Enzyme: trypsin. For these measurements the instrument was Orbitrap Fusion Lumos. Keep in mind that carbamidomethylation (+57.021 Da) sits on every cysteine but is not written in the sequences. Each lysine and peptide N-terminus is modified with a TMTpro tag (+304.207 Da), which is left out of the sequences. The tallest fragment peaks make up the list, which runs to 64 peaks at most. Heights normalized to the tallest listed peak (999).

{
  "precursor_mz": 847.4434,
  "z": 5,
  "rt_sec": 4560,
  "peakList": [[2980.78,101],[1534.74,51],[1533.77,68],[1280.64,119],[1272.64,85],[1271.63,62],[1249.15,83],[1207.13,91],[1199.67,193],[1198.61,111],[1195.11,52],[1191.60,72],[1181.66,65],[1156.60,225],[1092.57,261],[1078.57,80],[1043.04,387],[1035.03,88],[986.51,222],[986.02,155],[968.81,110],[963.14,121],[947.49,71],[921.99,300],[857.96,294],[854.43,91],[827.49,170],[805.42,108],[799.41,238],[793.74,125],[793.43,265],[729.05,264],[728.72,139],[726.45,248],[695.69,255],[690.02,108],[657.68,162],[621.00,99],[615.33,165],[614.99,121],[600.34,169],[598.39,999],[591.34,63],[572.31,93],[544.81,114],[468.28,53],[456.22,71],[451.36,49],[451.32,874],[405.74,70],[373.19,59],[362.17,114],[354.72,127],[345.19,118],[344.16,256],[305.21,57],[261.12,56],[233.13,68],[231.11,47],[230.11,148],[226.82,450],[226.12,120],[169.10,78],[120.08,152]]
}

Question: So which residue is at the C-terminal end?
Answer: K (lysine).

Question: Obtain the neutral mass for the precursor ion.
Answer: The expression (m/z − 1.00728) × 5 evaluates to 4232.181 Da.

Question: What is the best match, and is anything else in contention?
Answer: {"YVEVHRPLSAEEQQNVQTM[Oxidation]PYTLPAGFTQFK": "confident"}

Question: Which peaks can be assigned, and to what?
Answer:
120.08,immonium F
169.10,PA internal
226.12,PAG internal
230.11,QT internal
233.13,PY-CO internal
261.12,PY internal
305.21,whole tag
344.16,PYT-H2O internal
362.17,PYT internal
373.19,PAGF internal
405.74,y(4)-NH3 2+
451.32,y(1)
468.28,b(1)
544.81,b(6) 2+
572.31,b(12) 3+
591.34,y(8)-H2O 2+
598.39,y(2)
600.34,y(8) 2+
614.99,b(13) 3+
615.33,b(13) 3+ 13C
657.68,b(14) 3+
695.69,b(15) 3+
726.45,y(3)
728.72,b(16) 3+
729.05,b(16) 3+ 13C
793.43,b(11) 2+
827.49,y(4)
857.96,b(12) 2+
921.99,b(13) 2+
986.02,b(14) 2+
986.51,b(14) 2+ 13C
1043.04,b(15) 2+
1092.57,b(16) 2+
1156.60,b(17) 2+
1181.66,y(8)-H2O
1198.61,b(18)-NH3 2+
1199.67,y(8)
1207.13,b(18) 2+
1271.63,b(19)-H2O 2+
1280.64,b(19) 2+

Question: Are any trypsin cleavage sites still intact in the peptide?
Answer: No missed cleavages.

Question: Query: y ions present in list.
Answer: y1, y2, y3, y4 and y8.

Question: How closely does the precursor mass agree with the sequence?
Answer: Expected m/z 847.4445; deviation -1.3 ppm.

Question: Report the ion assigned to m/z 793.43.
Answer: The peak at m/z 793.43 is the ion b(11) 2+, which here means the first 11 residues (YVEVHRPLSAE), charge 2+.